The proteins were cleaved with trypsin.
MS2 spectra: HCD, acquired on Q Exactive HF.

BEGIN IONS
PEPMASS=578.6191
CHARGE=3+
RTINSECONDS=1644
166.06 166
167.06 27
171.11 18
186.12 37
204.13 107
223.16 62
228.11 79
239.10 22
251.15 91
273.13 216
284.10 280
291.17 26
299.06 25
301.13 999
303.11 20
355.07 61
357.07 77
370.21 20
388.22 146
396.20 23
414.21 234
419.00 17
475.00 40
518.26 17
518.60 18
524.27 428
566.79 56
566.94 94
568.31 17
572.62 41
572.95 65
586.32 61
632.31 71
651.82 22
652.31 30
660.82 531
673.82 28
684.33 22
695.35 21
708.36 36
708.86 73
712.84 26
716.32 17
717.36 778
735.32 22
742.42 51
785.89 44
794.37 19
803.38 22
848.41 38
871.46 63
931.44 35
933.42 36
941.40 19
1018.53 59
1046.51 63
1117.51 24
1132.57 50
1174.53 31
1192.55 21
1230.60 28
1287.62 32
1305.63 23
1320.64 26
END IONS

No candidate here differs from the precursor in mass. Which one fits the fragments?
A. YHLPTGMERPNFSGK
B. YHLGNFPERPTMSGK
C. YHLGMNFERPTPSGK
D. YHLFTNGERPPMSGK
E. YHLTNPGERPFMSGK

C: YHLGMNFERPTPSGK. Matched fragment ions of the b and y series: 9 for A, 10 for B, 19 for C, 9 for D and 9 for E.

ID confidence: 99%
Matched peaks: int. LG at 171.11 | y2-H2O at 186.12 | y2 at 204.13 | int. HL-CO at 223.16 | int. HL at 251.15 | a2 at 273.13 | y3 at 291.17 | b2 at 301.13 | int. GMN at 303.11 | y4-H2O at 370.21 | y4 at 388.22 | b3-H2O at 396.20 | b3 at 414.21 | y14 3+ at 524.27 | y10 2+ at 566.79 | y6-H2O at 568.31 | precursor-H2O 3+ at 572.62 | precursor-NH3 3+ at 572.95 | y6 at 586.32 | y11 2+ at 632.31 | y12-H2O 2+ at 651.82 | y12-NH3 2+ at 652.31 | y12 2+ at 660.82 | b11 2+ at 673.82 | y13-H2O 2+ at 708.36 | y13-NH3 2+ at 708.86 | b6 at 716.32 | y13 2+ at 717.36 | y7 at 742.42 | y14 2+ at 785.89 | b14 2+ at 794.37 | y8 at 871.46 | y9 at 1018.53 | y10 at 1132.57 | y12 at 1320.64